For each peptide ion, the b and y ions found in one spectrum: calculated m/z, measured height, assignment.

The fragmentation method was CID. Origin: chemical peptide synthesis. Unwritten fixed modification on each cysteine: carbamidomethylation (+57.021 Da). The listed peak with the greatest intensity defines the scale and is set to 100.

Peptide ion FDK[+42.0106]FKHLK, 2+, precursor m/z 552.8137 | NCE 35
260.1969 <15> y2
263.1026 <7> b2
290.6419 <2> b4^2
354.6894 <1> b5^2
397.2558 <67> y3
421.7660 <100> y6^2
423.2189 <6> b6^2
433.2082 <44> b3
479.2794 <16> y7^2
479.7609 <40> b7^2
525.3508 <25> y4
580.2766 <15> b4
672.4191 <24> y5
708.3715 <22> b5
842.5247 <18> y6
845.4304 <3> b6
957.5516 <6> y7
958.5145 <74> b7

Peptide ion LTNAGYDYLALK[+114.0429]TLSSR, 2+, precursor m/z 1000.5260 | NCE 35
329.1819 <4> b3
349.1830 <21> y3
400.2191 <6> b4
457.2405 <6> b5
462.2671 <13> y4
495.2906 <2> y8^2
551.8326 <3> y9^2
563.3148 <75> y5
620.3038 <11> b6
633.3643 <2> y10^2
690.8777 <2> y11^2
719.3723 <4> b12^2
735.3308 <13> b7
772.4094 <9> y12^2
800.9201 <8> y13^2
805.4526 <100> y6
826.4381 <7> b14^2
836.4387 <19> y14^2
893.4601 <31> y15^2
898.3941 <12> b8
913.4702 <3> b16^2
918.5367 <100> y7
943.9839 <51> y16^2
989.5738 <76> y8
1011.4782 <9> b9
1082.5153 <17> b10
1102.6578 <52> y9
1195.5994 <19> b11
1265.7212 <55> y10
1380.7482 <64> y11
1437.7373 <36> b12
1538.7849 <8> b13
1543.8115 <18> y12
1600.8330 <30> y13
1651.8690 <18> b14
1671.8701 <8> y14
1738.9010 <13> b15
1785.9130 <1> y15
1825.9331 <4> b16

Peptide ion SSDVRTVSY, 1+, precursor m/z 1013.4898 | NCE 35
545.2678 <2> b5
625.3304 <2> y5
724.3988 <100> y6
745.3839 <1> b7
832.4159 <2> b8
839.4258 <2> y7

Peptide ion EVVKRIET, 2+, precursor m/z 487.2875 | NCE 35
229.1183 <20> b2
249.1081 <3> y2
306.6950 <1> b5^2
323.6978 <10> y5^2
328.1867 <4> b3
362.1922 <2> y3
363.2371 <6> b6^2
373.2320 <71> y6^2
422.7662 <40> y7^2
427.7584 <100> b7^2
456.2816 <33> b4
518.2933 <36> y4
612.3828 <6> b5
646.3882 <44> y5
725.4669 <7> b6
745.4567 <59> y6
844.5251 <2> y7
854.5094 <4> b7

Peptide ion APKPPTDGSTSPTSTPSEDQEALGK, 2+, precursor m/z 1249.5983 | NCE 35
388.2554 <3> y4
517.2980 <2> y5
645.3566 <10> y6
707.3723 <25> b7
760.3835 <6> y7
851.4258 <3> b9
889.4261 <2> y8
952.4734 <4> b10
976.4582 <1> y9
1004.4531 <1> y20^2
1039.5055 <7> b11
1052.9795 <2> y21^2
1055.9742 <2> b21^2
1073.5110 <35> y10
1091.4928 <1> b22^2
1101.5059 <100> y22^2
1136.5582 <2> b12
1148.0348 <7> b23^2
1165.5533 <54> y23^2
1174.5586 <8> y11
1176.5455 <5> b24^2
1214.0797 <4> y24^2
1237.6060 <2> b13
1261.5907 <2> y12
1324.6379 <4> b14
1362.6383 <1> y13
1425.6857 <17> b15
1459.6910 <17> y14
1546.7231 <7> y15
1609.7704 <1> b17
1647.7708 <3> y16
1734.8029 <2> y17
1738.8130 <3> b18
1791.8243 <39> y18
1853.8400 <10> b19
1906.8512 <2> y19

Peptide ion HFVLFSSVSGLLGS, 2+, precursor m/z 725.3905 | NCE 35
276.1554 <11> y3
384.2030 <5> b3
497.2871 <11> b4
531.2744 <5> b10^2
533.2930 <16> y6
587.8164 <63> b11^2
644.3555 <100> b5
672.8691 <32> b13^2
806.4254 <11> y9
917.4880 <26> b8
953.4938 <5> y10
1004.5200 <11> b9
1061.5415 <11> b10
1174.6255 <53> b11

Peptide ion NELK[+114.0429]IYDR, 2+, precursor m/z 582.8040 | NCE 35
175.1190 <7> y1
244.0928 <31> b2
290.1459 <19> y2
357.1768 <27> b3
404.7192 <4> y5^2
453.2092 <64> y3
461.2613 <38> y6^2
495.7482 <2> b7^2
525.7825 <58> y7^2
566.2933 <100> y4
599.3148 <25> b4
712.3988 <28> b5
808.4312 <76> y5
875.4622 <19> b6
921.5153 <31> y6
990.4891 <13> b7

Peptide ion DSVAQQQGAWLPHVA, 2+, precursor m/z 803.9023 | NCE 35
302.1347 <3> b3
326.1823 <26> y3
373.1718 <4> b4
423.2350 <57> y4
425.7321 <2> y8^2
501.2303 <5> b5
536.3191 <100> y5
553.7907 <2> y10^2
617.8200 <4> y11^2
629.2889 <7> b6
653.3386 <13> y12^2
702.8727 <12> y13^2
709.8442 <5> b13^2
722.3984 <35> y6
746.3888 <12> y14^2
757.3475 <11> b7
759.3784 <25> b14^2
793.4355 <7> y7
814.3690 <3> b8
850.4570 <24> y8
885.4061 <17> b9
978.5156 <11> y9
1071.4854 <90> b10
1106.5741 <11> y10
1184.5695 <50> b11
1234.6327 <5> y11
1305.6698 <5> y12

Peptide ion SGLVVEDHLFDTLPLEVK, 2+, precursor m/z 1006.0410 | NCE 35
357.2133 <17> b4
375.2238 <7> y3
456.2816 <7> b5
475.7507 <2> b9^2
488.3079 <3> y4
585.3607 <100> y5
587.8395 <4> y10^2
656.3690 <6> y11^2
657.3223 <3> b12^2
698.4447 <16> y6
700.3512 <9> b7
713.8824 <2> y12^2
762.3907 <5> b14^2
778.4037 <10> y13^2
799.4924 <70> y7
818.9327 <3> b15^2
827.9380 <28> y14^2
837.4101 <26> b8
877.4722 <19> y15^2
883.4540 <6> b16^2
914.5193 <31> y8
934.0142 <10> y16^2
950.4942 <56> b9
962.5250 <6> y17^2
1061.5878 <63> y9
1097.5626 <26> b10
1174.6718 <34> y10
1212.5895 <71> b11
1311.7307 <47> y11
1313.6372 <23> b12
1426.7577 <90> y12
1523.7740 <3> b14
1555.8003 <22> y13
1636.8582 <10> b15
1654.8687 <10> y14
1765.9006 <14> b16
1864.9691 <6> b17

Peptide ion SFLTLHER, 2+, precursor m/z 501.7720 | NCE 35
175.1190 <6> y1
235.1077 <40> b2
277.6559 <3> y4^2
304.1616 <15> y2
328.1797 <8> y5^2
348.1918 <14> b3
384.7218 <92> y6^2
441.2205 <52> y3
449.2395 <13> b4
458.2560 <13> y7^2
554.3045 <45> y4
562.3235 <4> b5
655.3522 <100> y5
699.3824 <11> b6
768.4363 <66> y6
828.4250 <11> b7

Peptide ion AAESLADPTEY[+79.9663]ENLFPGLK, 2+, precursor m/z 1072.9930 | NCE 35
359.1561 <2> b4
414.2711 <52> y4
472.2402 <9> b5
543.2773 <10> b6
561.3395 <33> y5
580.7730 <1> y9^2
645.2943 <3> y10^2
658.3043 <16> b7
674.4236 <3> y6
695.8182 <1> y11^2
744.3445 <8> y12^2
755.3570 <2> b8
788.4665 <6> y7
801.8580 <3> y13^2
837.3766 <7> y14^2
856.4047 <4> b9
893.9186 <8> y15^2
917.5091 <9> y8
937.4346 <15> y16^2
985.4473 <15> b10
1001.9559 <6> y17^2
1037.4745 <13> y18^2
1160.5387 <14> y9
1228.4769 <4> b11
1289.5813 <8> y10
1357.5195 <5> b12
1390.6290 <9> y11
1471.5625 <6> b13
1487.6818 <100> y12
1584.6465 <42> b14
1602.7087 <48> y13
1673.7458 <25> y14
1731.7150 <49> b15
1786.8300 <2> y15
1828.7677 <1> b16
1998.8733 <5> b18

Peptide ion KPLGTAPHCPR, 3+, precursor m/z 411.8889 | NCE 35
226.1550 <2> b2
272.1717 <5> y2
285.1343 <2> y4^2
333.6606 <14> y5^2
369.1792 <29> y6^2
396.2605 <2> b4
401.7321 <5> b8^2
432.2024 <11> y3
448.2138 <6> y8^2
481.7475 <3> b9^2
504.7558 <16> y9^2
553.2822 <100> y10^2
568.3453 <5> b6
569.2613 <6> y4
666.3140 <11> y5
737.3511 <3> y6
895.4203 <3> y8

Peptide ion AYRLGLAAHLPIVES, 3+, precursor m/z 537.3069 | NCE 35
235.0925 <4> y2
334.1609 <1> y3
477.2694 <4> b9^2
525.3031 <7> y10^2
638.8799 <21> b12^2
674.3984 <3> b6
688.4141 <58> b13^2
752.9354 <100> b14^2